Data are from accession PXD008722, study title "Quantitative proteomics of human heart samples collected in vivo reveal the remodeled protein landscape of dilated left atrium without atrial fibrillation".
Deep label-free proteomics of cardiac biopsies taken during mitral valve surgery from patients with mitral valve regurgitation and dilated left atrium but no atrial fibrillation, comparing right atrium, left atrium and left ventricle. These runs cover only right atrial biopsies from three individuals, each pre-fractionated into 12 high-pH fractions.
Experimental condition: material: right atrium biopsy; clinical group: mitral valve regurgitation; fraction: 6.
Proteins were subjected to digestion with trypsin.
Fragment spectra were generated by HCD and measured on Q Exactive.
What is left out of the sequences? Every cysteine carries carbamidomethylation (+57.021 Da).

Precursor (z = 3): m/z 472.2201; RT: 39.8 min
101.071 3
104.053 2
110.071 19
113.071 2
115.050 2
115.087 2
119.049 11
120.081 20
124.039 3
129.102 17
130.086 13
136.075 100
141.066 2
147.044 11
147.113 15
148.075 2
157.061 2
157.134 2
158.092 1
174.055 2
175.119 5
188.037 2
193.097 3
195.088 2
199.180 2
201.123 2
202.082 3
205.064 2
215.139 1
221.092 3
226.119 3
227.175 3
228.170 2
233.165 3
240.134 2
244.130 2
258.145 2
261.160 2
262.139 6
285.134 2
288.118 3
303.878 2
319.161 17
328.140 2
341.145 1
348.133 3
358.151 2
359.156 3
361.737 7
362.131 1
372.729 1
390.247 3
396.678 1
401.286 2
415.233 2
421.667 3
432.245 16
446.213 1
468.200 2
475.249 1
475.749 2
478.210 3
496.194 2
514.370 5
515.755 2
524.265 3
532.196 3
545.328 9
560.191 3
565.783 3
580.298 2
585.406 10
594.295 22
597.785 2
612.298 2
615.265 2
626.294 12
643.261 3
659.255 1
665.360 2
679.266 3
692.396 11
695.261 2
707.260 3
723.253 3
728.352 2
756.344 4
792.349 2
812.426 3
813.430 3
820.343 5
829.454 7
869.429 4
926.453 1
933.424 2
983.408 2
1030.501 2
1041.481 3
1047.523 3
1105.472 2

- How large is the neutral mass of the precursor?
  It comes to 1413.638 Da, via (m/z − 1.00728) × 3.

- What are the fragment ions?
  147.11 y1+; 262.14 y2+; 319.16 y3+; 432.25 y4+; 545.33 y5+; 692.40 y6+; 829.45 y7+; 415.23 y7++; 1047.52 y8+; 524.27 y8++; 597.79 y9++; 626.29 y10++; 221.09 b2+; 723.25 b5+; 362.13 b5++; 983.41 b7+; 129.10 y1-H2O+; 130.09 y1-NH3+; 244.13 y2-H2O+; 812.43 y7-NH3+; 1030.50 y8-NH3+; 515.76 y8-NH3++; 565.78 y9-CH4SO++; 594.30 y10-CH4SO++; 659.26 b5-CH4SO+; 193.10 a2+; 695.26 a5+; 199.18 internal LL-CO; 205.06 internal GM(+15.99); 227.18 internal LL; 233.17 internal FL-CO; 261.16 internal FL; 285.13 internal HF; 560.19 internal GM(+15.99)W(+31.99)H; 104.05 immonium M; 110.07 immonium H; 120.08 immonium F; 136.08 immonium Y

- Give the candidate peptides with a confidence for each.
  YGM(+15.99)W(+31.99)HFLLGDK - 0.90

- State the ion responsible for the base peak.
  m/z 136.075 is assigned as immonium Y, that is, the immonium ion of tyrosine.